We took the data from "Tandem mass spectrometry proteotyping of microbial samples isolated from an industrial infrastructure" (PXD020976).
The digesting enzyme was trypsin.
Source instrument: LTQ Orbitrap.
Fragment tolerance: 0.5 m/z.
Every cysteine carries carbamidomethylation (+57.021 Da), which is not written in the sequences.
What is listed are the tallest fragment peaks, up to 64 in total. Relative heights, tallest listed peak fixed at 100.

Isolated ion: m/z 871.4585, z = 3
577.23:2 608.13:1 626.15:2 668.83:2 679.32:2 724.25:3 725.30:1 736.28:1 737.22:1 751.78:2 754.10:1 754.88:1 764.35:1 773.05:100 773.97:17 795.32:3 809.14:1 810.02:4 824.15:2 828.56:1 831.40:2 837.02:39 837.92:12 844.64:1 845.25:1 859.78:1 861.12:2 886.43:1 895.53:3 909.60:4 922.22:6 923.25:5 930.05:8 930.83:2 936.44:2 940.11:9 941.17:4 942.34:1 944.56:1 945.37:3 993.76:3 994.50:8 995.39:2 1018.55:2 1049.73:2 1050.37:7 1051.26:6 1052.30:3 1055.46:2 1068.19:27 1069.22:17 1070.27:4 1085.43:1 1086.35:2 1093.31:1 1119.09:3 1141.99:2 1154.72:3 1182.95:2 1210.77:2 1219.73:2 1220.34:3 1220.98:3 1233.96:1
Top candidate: ILSVNVQSVQPPEQVQAAFDDVTK
ID confidence: good
Other candidates: nothing close
PTMs: none; Elemental formula: C115H186N30O39; Monoisotopic mass: 2611.3493 Da; Cleavages seen: 6 of 23; Stretches of unproven order: I1-Q7, S8-V9, P11-V15, Q16-A17, A18-F19, D20-K24
Ion assignments: 773.05 (y14++), 837.02 (y15++), 930.05 (y17++), 994.50 (y9), 909.60 (b17++), 810.02 (b15++), 795.32 (y7), 995.39 (y9 iso1), 577.23 (y5)